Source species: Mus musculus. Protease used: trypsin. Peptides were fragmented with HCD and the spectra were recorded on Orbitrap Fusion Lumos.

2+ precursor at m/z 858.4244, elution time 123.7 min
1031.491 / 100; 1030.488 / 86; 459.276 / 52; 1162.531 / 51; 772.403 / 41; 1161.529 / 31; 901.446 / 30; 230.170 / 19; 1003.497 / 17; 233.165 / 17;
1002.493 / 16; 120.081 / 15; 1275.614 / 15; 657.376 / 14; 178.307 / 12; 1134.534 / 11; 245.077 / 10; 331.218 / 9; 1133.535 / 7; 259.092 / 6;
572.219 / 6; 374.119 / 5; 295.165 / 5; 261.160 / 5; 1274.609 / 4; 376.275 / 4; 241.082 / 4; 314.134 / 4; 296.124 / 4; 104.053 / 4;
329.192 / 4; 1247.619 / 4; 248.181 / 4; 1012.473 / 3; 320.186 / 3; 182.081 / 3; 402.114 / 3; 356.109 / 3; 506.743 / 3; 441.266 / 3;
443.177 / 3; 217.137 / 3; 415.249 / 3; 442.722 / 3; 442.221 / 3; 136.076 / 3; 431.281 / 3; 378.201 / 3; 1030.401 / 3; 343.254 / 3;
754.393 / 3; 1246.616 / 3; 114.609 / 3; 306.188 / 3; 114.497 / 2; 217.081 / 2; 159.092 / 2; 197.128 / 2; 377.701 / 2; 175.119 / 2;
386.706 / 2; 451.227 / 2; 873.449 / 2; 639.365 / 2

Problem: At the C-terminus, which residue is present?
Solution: Tyrosine, symbol Y.

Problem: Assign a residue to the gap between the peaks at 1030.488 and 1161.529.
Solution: Between the peaks lies a gap of 131.041, matching methionine (M), for which the residue mass is 131.040.

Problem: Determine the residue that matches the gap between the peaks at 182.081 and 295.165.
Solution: That is a gap of 113.084, so it matches leucine or isoleucine (L/I) (residue mass 113.084).

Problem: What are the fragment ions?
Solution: 182.081 = y1 +Y, 295.165 = y2 +I, 331.218 = b1 +(tmt)-T, 459.276 = b2 +Q, 657.376 = b4 +PT, 772.403 = b5 +D, 901.446 = b6 +E, 1030.488 = b7 +E, 1161.529 = b8 +M, 1274.609 = b9 +L, 441.266 = b2-H2O, 639.365 = b4-H2O, 754.393 = b5-H2O, 1012.473 = b7-H2O, 431.281 = a2, 873.449 = a6, 1002.493 = a7, 1133.535 = a8, 1246.616 = a9, 217.081 = internal TD, 233.165 = internal LF-CO, 241.082 = internal EE-H2O, 245.077 = internal DE, 259.092 = internal EE, 261.160 = internal LF, 296.124 = internal PTD-H2O, 314.134 = internal PTD, 356.109 = internal DEE-H2O, 374.119 = internal DEE, 443.177 = internal PTDE, 572.219 = internal PTDEE, 104.053 = imm M, 120.081 = imm F, 136.076 = imm Y, 230.170 = whole tag, 1003.497 = a7 isotope, 1031.491 = b7 isotope, 1247.619 = a9 isotope

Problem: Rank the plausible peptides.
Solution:
#1 (tmt)-TQPTDEEMLFIY: near certain

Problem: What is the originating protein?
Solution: Acyl-CoA-binding protein (Dbi, P31786), residues 18 to 29.

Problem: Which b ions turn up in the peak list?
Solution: b1, b2, b4, b5, b6, b7, b8 and b9.